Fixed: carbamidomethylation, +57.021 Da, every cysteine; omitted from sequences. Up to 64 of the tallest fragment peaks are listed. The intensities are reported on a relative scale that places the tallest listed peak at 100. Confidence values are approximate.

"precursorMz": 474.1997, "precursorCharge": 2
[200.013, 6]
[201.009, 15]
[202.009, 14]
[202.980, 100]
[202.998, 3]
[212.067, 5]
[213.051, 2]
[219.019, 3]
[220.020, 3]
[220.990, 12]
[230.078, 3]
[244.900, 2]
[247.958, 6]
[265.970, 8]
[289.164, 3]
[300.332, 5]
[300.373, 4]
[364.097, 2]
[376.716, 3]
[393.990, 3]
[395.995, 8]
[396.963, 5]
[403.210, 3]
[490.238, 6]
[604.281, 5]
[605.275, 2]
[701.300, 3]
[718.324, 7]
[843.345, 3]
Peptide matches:
- DNNNSNNR (very high)
Elemental formula: C33H54N16O17; Precursor error: -0.5 ppm; Matched intensity: 15%; Backbone bonds with an ion: 5 of 7; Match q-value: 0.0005; Protein match: Heterogeneous nuclear ribonucleoprotein U-like protein 1 (HNRNPUL1, Q9BUJ2); Location: 678-685; Measured neutral mass: 946.385 Da; Order not fixed by the main ion series: D1-N2, N7-R8
Explained peaks:
* 718.32 = y6
* 490.24 = y4
* 604.28 = y5
* 212.07 = b2-H2O
* 701.30 = y6-NH3
* 403.21 = y3
* 230.08 = b2
* 289.16 = y2
* 213.05 = b2-NH3

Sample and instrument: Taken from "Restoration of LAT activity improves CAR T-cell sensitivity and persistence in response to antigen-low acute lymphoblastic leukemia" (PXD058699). The sample material stems from Homo sapiens. The sample: strain: Jurkat (CD22BBz CAR clone) co-incubated with NALM6; material: cells; time: 15 min co-incubation; extract: phosphopeptides (TiO2 and Fe-NTA enrichment); fraction: high pH fraction 11. Peptides were generated by digestion with trypsin. Acquired on Q Exactive HF-X with HCD.